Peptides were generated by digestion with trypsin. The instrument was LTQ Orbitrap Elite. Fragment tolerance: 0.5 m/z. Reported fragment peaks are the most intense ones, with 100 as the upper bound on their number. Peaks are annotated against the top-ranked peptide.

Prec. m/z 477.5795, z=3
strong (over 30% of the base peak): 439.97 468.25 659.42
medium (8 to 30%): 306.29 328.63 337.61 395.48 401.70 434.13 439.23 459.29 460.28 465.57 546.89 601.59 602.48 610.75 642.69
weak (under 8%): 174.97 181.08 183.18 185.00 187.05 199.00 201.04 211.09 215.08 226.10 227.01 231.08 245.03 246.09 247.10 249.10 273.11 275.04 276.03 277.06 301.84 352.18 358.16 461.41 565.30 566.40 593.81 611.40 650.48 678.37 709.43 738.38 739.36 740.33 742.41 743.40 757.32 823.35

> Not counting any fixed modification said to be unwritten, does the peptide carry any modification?
Yes. To be listed: a SILAC label on K9 and a SILAC label on K10.

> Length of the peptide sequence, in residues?
Length: 12 residues.

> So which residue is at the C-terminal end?
F, that is, phenylalanine.

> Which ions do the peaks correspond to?
  337.61 y5²⁺
  395.48 y6²⁺ +D
  546.89 y9²⁺ +TSD
  610.75 y10²⁺ +Q
  659.42 y11²⁺ +P
  439.97 y11³⁺
  211.09 b2 +LP
  757.32 b7
  739.36 b7-H2O
  183.18 a2

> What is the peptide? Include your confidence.
LPQTSDDEK(+4)K(+4)DF - 0.99

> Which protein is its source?
SRA stem-loop-interacting RNA-binding protein, mitochondrial (SLIRP, Q9GZT3), residues 98 to 109.

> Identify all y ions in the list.
y5, y6, y9, y10 and y11.

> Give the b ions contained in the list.
b2 and b7.